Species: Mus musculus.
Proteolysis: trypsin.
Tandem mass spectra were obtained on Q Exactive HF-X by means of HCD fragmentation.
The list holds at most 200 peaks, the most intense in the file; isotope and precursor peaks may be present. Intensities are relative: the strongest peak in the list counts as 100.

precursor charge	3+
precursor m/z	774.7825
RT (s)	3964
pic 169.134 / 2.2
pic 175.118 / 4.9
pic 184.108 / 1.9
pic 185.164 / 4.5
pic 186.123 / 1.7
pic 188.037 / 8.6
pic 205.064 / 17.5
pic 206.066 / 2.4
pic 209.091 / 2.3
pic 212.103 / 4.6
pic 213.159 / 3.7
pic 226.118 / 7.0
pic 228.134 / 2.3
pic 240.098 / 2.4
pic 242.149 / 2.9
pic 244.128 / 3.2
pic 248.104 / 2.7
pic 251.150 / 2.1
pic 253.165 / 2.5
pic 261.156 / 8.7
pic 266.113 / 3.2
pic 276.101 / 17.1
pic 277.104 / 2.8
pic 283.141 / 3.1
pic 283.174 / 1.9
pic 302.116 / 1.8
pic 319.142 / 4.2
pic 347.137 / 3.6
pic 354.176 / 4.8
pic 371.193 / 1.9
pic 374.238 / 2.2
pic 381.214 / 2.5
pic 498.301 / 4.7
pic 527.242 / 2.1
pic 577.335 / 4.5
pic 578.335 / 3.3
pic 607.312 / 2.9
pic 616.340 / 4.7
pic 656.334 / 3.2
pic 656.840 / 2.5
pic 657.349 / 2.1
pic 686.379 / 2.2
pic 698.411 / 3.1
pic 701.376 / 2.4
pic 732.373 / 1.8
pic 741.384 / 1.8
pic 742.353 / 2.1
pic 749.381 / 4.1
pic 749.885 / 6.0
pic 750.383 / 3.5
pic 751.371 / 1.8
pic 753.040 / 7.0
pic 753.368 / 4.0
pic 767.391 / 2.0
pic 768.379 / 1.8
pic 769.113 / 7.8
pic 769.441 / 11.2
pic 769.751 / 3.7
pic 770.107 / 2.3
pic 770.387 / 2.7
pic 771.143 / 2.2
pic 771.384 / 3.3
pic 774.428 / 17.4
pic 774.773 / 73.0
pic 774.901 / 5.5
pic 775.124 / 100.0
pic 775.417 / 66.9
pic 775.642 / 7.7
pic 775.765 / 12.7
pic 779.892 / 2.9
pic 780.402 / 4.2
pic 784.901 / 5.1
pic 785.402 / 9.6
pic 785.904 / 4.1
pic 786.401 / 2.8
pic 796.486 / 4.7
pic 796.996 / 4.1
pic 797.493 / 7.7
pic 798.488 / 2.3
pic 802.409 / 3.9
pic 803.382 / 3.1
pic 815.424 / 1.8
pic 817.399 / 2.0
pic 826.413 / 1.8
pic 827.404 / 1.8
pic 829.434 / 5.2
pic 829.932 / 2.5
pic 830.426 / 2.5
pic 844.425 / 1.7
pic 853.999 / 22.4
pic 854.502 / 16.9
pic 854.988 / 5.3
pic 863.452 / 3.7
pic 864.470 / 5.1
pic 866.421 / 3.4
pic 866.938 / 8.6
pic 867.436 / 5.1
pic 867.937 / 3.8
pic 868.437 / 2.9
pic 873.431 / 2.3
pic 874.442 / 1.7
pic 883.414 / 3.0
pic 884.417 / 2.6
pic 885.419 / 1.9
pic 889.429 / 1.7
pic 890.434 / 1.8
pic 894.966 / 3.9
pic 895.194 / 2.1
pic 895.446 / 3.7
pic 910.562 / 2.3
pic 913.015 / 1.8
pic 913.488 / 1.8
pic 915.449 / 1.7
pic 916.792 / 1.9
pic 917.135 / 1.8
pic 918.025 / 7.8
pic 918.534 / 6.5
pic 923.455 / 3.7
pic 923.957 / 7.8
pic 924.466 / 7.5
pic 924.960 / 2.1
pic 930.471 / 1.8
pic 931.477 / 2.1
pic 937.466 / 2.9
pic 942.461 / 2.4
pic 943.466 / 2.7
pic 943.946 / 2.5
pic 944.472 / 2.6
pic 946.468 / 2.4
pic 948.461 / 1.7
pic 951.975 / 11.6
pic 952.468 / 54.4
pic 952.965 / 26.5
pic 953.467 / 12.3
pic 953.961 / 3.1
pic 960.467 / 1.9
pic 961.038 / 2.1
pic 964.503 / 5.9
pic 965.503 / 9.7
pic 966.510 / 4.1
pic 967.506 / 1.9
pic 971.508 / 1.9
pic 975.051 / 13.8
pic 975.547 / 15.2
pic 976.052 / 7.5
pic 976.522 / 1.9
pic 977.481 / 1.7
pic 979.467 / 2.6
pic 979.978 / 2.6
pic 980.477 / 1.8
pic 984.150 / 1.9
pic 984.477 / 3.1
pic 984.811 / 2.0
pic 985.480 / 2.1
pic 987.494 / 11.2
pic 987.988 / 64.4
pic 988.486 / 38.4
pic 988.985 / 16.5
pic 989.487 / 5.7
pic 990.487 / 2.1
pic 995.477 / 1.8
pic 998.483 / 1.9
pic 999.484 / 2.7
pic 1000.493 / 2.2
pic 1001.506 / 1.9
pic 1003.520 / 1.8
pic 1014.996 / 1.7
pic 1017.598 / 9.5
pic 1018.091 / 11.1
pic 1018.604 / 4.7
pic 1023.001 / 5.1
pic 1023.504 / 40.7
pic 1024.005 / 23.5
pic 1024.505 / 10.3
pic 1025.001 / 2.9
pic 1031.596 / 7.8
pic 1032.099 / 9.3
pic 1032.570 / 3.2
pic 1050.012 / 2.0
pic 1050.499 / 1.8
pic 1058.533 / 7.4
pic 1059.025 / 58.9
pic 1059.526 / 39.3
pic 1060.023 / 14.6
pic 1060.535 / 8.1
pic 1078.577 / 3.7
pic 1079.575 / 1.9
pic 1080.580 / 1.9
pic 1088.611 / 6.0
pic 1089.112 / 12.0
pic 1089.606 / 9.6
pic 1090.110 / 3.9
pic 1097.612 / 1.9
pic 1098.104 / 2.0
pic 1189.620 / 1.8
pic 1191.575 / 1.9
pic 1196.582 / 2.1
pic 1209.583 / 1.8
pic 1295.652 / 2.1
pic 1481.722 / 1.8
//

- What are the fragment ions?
  261.156 is y2 | 374.238 is y3 | 616.340 is y5 | 913.015 is y16(2+) | 498.301 is b4 | 698.411 is b6 | 797.493 is b7 | 910.562 is b8 | 796.486 is b14(2+) | 853.999 is b15(2+) | 918.025 is b16(2+) | 975.051 is b17(2+) | 1031.596 is b18(2+) | 1088.611 is b19(2+) | 244.128 is y2-NH3 | 253.165 is b2-NH3 | 769.113 is precursor-NH3(3+) | 769.441 is precursor-NH3(3+) isotope | 854.502 is b15(2+) isotope | 918.534 is b16(2+) isotope | 975.547 is b17(2+) isotope | 976.052 is b17(2+) 2nd isotope | 1032.099 is b18(2+) isotope | 1089.112 is b19(2+) isotope | 1089.606 is b19(2+) 2nd isotope | 1090.110 is b19(2+) 3rd isotope

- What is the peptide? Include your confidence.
  LRLDSIVIQQGRLVDQNLNK 0.99

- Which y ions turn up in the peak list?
  y2, y3, y5 and y16.

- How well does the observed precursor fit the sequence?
  From the calculated m/z, 774.7799, an error of +3.3 ppm follows.